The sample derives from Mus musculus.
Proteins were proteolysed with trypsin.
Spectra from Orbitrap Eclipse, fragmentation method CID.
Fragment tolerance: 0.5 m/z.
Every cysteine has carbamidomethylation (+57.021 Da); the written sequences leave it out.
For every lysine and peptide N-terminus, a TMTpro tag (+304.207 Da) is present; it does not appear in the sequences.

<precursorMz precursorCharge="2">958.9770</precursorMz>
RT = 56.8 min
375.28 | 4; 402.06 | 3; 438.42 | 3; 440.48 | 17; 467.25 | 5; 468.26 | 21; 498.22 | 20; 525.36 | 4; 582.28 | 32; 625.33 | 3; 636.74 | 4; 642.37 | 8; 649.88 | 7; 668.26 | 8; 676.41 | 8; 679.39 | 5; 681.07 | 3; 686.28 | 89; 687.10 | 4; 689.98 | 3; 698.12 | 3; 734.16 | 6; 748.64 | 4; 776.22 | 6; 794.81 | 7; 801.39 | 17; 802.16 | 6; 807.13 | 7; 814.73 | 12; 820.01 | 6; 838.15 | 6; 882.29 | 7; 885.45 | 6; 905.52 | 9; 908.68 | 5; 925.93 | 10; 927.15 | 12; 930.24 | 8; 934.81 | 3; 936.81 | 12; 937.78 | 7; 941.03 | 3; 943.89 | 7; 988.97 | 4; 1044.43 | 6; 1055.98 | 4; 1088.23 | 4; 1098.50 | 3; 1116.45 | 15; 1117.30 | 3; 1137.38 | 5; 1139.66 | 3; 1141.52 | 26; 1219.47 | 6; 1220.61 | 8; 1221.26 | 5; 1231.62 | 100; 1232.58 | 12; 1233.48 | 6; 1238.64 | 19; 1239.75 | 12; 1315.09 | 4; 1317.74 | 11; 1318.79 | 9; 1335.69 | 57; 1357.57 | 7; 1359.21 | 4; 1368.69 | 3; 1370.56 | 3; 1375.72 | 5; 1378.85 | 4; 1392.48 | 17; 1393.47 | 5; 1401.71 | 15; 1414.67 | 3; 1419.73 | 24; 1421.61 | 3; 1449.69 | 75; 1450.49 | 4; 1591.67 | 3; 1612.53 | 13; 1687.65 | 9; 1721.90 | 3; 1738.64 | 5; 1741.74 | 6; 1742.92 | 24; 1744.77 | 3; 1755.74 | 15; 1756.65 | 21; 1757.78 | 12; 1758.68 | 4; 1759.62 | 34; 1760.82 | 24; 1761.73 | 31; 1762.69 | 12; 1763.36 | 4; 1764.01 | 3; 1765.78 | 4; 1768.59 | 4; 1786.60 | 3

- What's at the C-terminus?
  Arginine, i.e. R.

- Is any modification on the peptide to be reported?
  None to report.

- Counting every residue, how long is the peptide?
  15 residues in total.

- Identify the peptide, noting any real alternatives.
  YGGPPPGWDSTPPER [0.99]

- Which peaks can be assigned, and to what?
  468.26 is b1; 498.22 is y4; 525.36 is b2; 582.28 is b3; 668.26 is y12²⁺ or y6-H2O; 679.39 is b4; 686.28 is y6; 687.10 is y6 isotope; 801.39 is y7; 1044.43 is y9; 1098.50 is b8-H2O; 1116.45 is b8; 1117.30 is b8 isotope; 1141.52 is y10; 1220.61 is y11-H2O; 1231.62 is b9; 1232.58 is b9 isotope; 1238.64 is y11; 1239.75 is y11 isotope; 1335.69 is y12; 1375.72 is y13-NH3; 1401.71 is b11-H2O; 1419.73 is b11; 1449.69 is y14; 1742.92 is b14

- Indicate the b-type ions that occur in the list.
  b1, b2, b3, b4, b8, b9, b11 and b14.